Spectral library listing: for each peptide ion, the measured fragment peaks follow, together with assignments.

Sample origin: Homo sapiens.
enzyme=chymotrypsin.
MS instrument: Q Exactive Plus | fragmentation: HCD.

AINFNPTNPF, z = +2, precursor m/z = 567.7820
110.07 (4)
111.04 (12)
113.06 (6)
120.08 (12) <Imm-F>
129.05 (2)
129.10 (7)
131.07 (7)
132.10 (2)
133.09 (88)
136.08 (3)
137.06 (8)
151.10 (4)
155.07 (12)
157.09 (2)
157.13 (43) <a2>
159.11 (3)
166.09 (3) <y1>
175.10 (4)
177.11 (22)
178.05 (4)
181.10 (3)
185.13 (16) <b2>
195.12 (7)
199.09 (6)
210.03 (4)
212.10 (4)
217.13 (3)
221.14 (2)
228.13 (3)
234.12 (9)
237.12 (5)
239.15 (7)
243.12 (5)
262.12 (17)
263.14 (100) <y2>
283.17 (5)
285.16 (2)
287.15 (6)
295.14 (12) <internal NPT-H2O>
299.17 (17) <b3>
313.15 (15) <internal NPT>
327.20 (3)
331.17 (4)
343.13 (6)
360.16 (2) <y3-NH3>
375.20 (3) <internal INF>
376.16 (9) <internal NFN>
377.18 (6) <y3>
384.19 (2)
418.25 (2) <a4>
427.19 (4) <internal NPTN>
445.17 (3)
446.24 (3) <b4>
447.20 (4)
498.23 (4)
526.23 (3)
539.22 (2)
543.25 (3) <b5-NH3>
556.25 (2)
560.28 (6) <b5>
575.28 (7) <y5>
847.46 (3)
872.42 (3) <b8>
891.47 (2)
ID confidence: 99%

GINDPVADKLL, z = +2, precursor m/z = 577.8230
101.07 (6)
102.06 (4)
110.07 (8)
120.08 (24)
129.10 (44)
132.10 (18) <y1>
136.08 (10)
143.12 (100) <a2>
166.09 (10)
169.13 (11) <internal PV-CO>
171.11 (43) <b2>
182.08 (5)
187.14 (6)
188.07 (4)
197.13 (10) <internal PV>
199.18 (4)
201.12 (6)
202.08 (8) <internal ND-CO>
205.10 (4)
210.02 (9)
213.05 (6)
215.14 (4)
219.11 (6)
226.12 (8)
229.12 (7)
229.15 (13)
230.08 (24) <internal ND>
240.13 (4)
243.13 (6)
244.13 (7) <internal DK>
245.19 (7) <y2>
268.17 (7) <internal PVA>
285.16 (11) <b3>
297.16 (5)
312.15 (4) <internal DPV>
314.17 (11)
315.17 (6) <internal ADK>
357.21 (4) <internal DKL>
373.28 (9) <y3>
378.24 (26) <y7++>
383.20 (14)
400.18 (13) <b4>
414.23 (6) <internal VADK>
428.25 (10) <internal ADKL>
488.30 (8) <y4>
497.23 (4) <b5>
511.29 (23) <internal PVADK>
559.35 (15) <y5>
596.30 (4) <b6>
606.36 (8)
624.37 (24) <internal PVADKL>
626.32 (5)
658.41 (5) <y6>
667.34 (5) <b7>
677.01 (4)
739.40 (6)
740.35 (5)
755.46 (43) <y7>
853.43 (7)
870.49 (6) <y8>
910.46 (4) <b9>
925.54 (5)
984.53 (11) <y9>
1023.53 (6) <b10>
ID confidence: 99%

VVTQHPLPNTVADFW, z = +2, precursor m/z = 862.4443
110.07 (7) <Imm-H>
120.08 (100) <Imm-F>
129.10 (6)
136.08 (5)
147.08 (5)
159.09 (19) <Imm-W>
169.10 (8)
171.11 (6) <internal VA>
171.15 (25) <a2>
173.13 (4) <internal VT-CO>
188.07 (50)
199.07 (5)
199.14 (19) <b2>
201.12 (7) <internal VT>
205.10 (62) <y1>
212.10 (5) <internal PN>
226.12 (5)
235.11 (18) <internal DF-CO>
263.10 (9) <internal DF>
279.13 (8)
286.14 (8) <internal VAD>
295.14 (6) <internal PNT-H2O>
301.15 (5)
313.15 (8) <internal PNT>
318.18 (7)
330.09 (9)
334.14 (9) <internal ADF>
352.16 (51) <y2>
387.19 (4) <internal TVAD>
399.11 (12)
417.12 (5)
428.25 (7) <b4>
449.21 (5)
485.76 (7)
494.76 (7)
522.29 (5)
528.16 (8)
530.30 (6)
535.29 (22) <b10-H2O++>
537.31 (12) <a5>
544.30 (22) <b10++>
565.31 (27) <b5>
571.33 (7)
577.31 (5)
579.84 (5)
584.83 (7) <b11-H2O++>
598.28 (16) <internal PNTVAD>
662.36 (5) <b6>
747.45 (6) <a7>
775.44 (43) <b7>
808.42 (7)
871.44 (5)
986.54 (10) <b9>
988.53 (6)
1069.58 (14) <b10-H2O>
1087.59 (18) <b10>
1158.67 (5) <a11>
1168.65 (7) <b11-H2O>
1174.58 (10)
1186.66 (11) <b11>
1257.69 (12) <b12>
1372.72 (29) <b13>
1519.79 (5) <b14>
1520.79 (6) <b14 iso1>
ID confidence: 99%

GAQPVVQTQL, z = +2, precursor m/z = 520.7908
101.07 (100) <a2>
102.06 (10)
104.05 (7)
110.07 (8)
119.08 (7)
120.08 (9)
129.07 (39) <b2>
129.10 (15)
132.10 (19) <y1>
136.08 (21)
146.09 (10)
165.05 (13)
169.13 (15) <internal PV-CO>
173.13 (4)
182.08 (16)
187.07 (4)
188.07 (6)
195.08 (4)
197.13 (24) <internal PV>
200.10 (4) <internal AQ>
201.12 (7)
212.10 (8) <internal QT-H2O>
228.13 (11) <internal VQ>
229.13 (6) <a3>
230.11 (20) <internal QT>
242.15 (13) <y2-H2O>
243.13 (14) <y2-NH3>
256.17 (5)
257.12 (22) <b3>
260.16 (9) <y2>
280.17 (4)
293.11 (4)
296.20 (13) <internal PVV>
311.17 (9)
323.13 (7)
325.19 (5) <internal QPV>
340.16 (7) <internal QTQ-H2O>
341.15 (7)
344.18 (6) <y3-NH3>
354.18 (4) <b4>
356.19 (4)
358.17 (4) <internal QTQ>
361.21 (10) <y3>
365.18 (4)
379.23 (5)
407.23 (5)
424.26 (17) <internal QPVV>
453.24 (11) <b5>
454.23 (5)
471.26 (11) <y4-H2O>
489.27 (5) <y4>
507.29 (11)
524.32 (4) <a6>
525.30 (8) <internal PVVQT>
552.31 (12) <b6>
553.30 (5)
635.35 (6)
653.36 (8) <internal PVVQTQ>
739.41 (4)
740.40 (7)
780.38 (6)
784.46 (8) <y7>
871.43 (4)
910.50 (4)
ID confidence: 99%